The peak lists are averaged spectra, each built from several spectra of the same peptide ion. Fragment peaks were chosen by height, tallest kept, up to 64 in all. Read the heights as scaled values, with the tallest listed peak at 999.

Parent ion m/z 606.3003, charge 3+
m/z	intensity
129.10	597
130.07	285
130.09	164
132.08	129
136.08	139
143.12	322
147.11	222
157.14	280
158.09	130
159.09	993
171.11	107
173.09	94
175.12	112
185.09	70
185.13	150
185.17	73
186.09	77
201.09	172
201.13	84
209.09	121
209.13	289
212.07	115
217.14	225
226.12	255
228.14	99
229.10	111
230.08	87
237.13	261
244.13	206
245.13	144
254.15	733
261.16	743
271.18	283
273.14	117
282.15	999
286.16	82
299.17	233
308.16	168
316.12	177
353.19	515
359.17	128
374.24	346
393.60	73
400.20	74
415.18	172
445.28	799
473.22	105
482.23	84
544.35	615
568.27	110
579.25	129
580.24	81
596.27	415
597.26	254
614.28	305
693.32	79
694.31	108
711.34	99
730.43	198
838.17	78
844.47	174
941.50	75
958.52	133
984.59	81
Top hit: [+58.0055]-QLAEDPFNNWVALNK (confidence 0.99)
Share of listed intensity explained: 67% | Bond coverage: 8 of 14 | Protein: Small ribosomal subunit protein bS1 (rpsA, P0AG67) | Position in protein: 435-449 | Species: Escherichia coli
Annotation: [(147.11, "y1"), (261.16, "y2"), (374.24, "y3"), (445.28, "y4"), (544.35, "y5"), (730.43, "y6"), (844.47, "y7"), (958.52, "y8"), (129.10, "y1-H2O"), (130.09, "y1-NH3"), (244.13, "y2-NH3"), (941.50, "y8-NH3"), (282.15, "b2-H2O"), (353.19, "b3-H2O"), (482.23, "b4-H2O"), (597.26, "b5-H2O"), (694.31, "b6-H2O"), (143.12, "int VA-CO"), (157.14, "int LA-CO"), (171.11, "int VA"), (173.09, "int AE-CO"), (185.13, "int LA"), (201.09, "int AE"), (217.14, "int PF-CO"), (228.14, "int LN"), (229.10, "int NN"), (245.13, "int PF"), (286.16, "int WV"), (299.17, "int ALN"), (316.12, "int AED"), (359.17, "int PFN"), (400.20, "int NWV"), (415.18, "int NNW"), (473.22, "int PFNN"), (159.09, "W immonium")]

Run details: Organism(s): Escherichia coli. Fragment ions were generated by HCD.